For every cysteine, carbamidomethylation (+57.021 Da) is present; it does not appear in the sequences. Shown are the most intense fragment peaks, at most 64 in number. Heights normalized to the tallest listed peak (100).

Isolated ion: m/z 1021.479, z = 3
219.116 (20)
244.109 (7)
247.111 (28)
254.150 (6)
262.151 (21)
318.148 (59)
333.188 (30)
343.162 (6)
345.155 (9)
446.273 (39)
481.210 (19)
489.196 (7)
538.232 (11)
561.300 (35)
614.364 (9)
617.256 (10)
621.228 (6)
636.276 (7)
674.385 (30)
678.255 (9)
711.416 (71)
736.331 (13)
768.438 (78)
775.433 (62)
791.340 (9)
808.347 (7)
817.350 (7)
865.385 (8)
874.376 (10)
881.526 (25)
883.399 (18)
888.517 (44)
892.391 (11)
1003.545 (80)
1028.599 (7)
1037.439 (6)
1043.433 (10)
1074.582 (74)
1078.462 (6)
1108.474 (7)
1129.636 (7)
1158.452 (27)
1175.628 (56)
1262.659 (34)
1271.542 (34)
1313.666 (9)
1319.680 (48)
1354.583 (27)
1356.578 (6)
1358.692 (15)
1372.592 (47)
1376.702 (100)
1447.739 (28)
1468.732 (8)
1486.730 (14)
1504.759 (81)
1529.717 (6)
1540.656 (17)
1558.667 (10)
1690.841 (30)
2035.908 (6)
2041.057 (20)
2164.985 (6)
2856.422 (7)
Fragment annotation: {"1376.702": "y14", "1504.759": "y16", "1003.545": "y9", "1074.582": "y10", "775.433": "y7", "318.148": "b3", "1175.628": "y11", "1319.680": "y13", "1372.592": "b12", "888.517": "y8", "446.273": "y4", "561.300": "y5", "1271.542": "b11", "1262.659": "y12", "333.188": "y3", "674.385": "y6", "1690.841": "y17", "1447.739": "y15", "247.111": "b2", "1354.583": "b12-H2O", "1158.452": "b10", "262.151": "y2", "219.116": "a2", "481.210": "b4", "883.399": "b8", "1540.656": "b13-H2O", "1358.692": "y14-H2O", "736.331": "b7", "538.232": "b5", "1558.667": "b13", "1043.433": "b9", "345.155": "internal-TWG", "865.385": "b8-H2O", "244.109": "internal-WG", "254.150": "b3-CH4SO"}
Interpretation: M(ox)VAYGPTFCDITWGAGGSTADLTLDIASR
Confidence in the match: 0.99
Not ruled out: n/a
Modifications: oxidation on M1; Monoisotopic mass: 3061.4161 Da; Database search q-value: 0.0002; Observed mass: 3061.415 Da; Residues the ladder does not order: M1-V2, P6-T7, S28-R29

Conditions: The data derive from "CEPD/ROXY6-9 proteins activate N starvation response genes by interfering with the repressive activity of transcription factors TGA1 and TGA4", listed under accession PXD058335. Sampled organism(s): Arabidopsis thaliana. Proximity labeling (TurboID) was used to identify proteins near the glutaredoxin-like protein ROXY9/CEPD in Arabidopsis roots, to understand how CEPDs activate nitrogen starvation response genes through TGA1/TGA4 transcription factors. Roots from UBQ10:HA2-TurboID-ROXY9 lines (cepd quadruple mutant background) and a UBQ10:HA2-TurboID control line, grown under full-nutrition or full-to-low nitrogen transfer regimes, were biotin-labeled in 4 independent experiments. Sample conditions: strain: Col-0; material: root; treatment: biotin 150 µM, 1 h; extract: streptavidin pull-down of biotinylated proteins. The protein sample was treated with trypsin for digestion. Instrument used: Q Exactive HF. Fragments with a clear isotope pattern were recalculated as singly charged ions.